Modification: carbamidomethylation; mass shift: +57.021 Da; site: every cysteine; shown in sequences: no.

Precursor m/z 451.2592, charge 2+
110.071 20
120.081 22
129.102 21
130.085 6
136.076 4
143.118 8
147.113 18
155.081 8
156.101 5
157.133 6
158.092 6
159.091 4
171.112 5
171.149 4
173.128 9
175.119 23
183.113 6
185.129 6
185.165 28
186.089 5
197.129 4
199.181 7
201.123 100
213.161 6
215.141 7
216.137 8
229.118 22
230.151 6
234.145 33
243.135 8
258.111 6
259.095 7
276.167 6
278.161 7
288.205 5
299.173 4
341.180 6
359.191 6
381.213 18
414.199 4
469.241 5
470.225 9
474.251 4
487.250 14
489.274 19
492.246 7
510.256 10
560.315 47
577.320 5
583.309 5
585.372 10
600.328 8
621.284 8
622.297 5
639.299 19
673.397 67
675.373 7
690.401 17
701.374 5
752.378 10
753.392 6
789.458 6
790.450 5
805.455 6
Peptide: DILANVTR
Estimated probability: 99%
Formula: C38H68N12O13
Matched intensity: 39%
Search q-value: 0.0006
Observed mass: 900.504 Da
Residues the ladder does not order: D1-I2, N5-V6
Peaks accounted for:
110.071 20 ?
120.081 22 ?
129.102 21 ?
130.085 6 ?
136.076 4 ?
143.118 8 ?
147.113 18 ?
155.081 8 ?
156.101 5 ?
157.133 6 ?
158.092 6 y1-NH3
159.091 4 ?
171.112 5 ?
171.149 4 ?
173.128 9 ?
175.119 23 y1
183.113 6 ?
185.129 6 ?
185.165 28 ?
186.089 5 ?
197.129 4 ?
199.181 7 ?
201.123 100 a2
213.161 6 ?
215.141 7 ?
216.137 8 ?
229.118 22 b2
230.151 6 ?
234.145 33 ?
243.135 8 ?
258.111 6 ?
259.095 7 ?
276.167 6 y2
278.161 7 ?
288.205 5 ?
299.173 4 internal LAN
341.180 6 ?
359.191 6 ?
381.213 18 ?
414.199 4 ?
469.241 5 ?
470.225 9 ?
474.251 4 ?
487.250 14 ?
489.274 19 y4
492.246 7 ?
510.256 10 b5-NH3
560.315 47 y5
577.320 5 ?
583.309 5 ?
585.372 10 ?
600.328 8 ?
621.284 8 ?
622.297 5 ?
639.299 19 ?
673.397 67 y6
675.373 7 ?
690.401 17 ?
701.374 5 ?
752.378 10 ?
753.392 6 ?
789.458 6 ?
790.450 5 ?
805.455 6 ?

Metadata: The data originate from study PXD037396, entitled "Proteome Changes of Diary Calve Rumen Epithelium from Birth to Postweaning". Species sampled: Bos taurus. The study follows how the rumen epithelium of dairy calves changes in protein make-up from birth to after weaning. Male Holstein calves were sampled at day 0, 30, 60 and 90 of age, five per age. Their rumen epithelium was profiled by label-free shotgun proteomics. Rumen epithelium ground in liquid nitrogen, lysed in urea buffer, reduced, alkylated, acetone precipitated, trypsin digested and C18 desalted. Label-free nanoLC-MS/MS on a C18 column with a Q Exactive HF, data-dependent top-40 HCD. Proteins were subjected to digestion with trypsin. Fragment spectra were generated by HCD and measured on Q Exactive HF.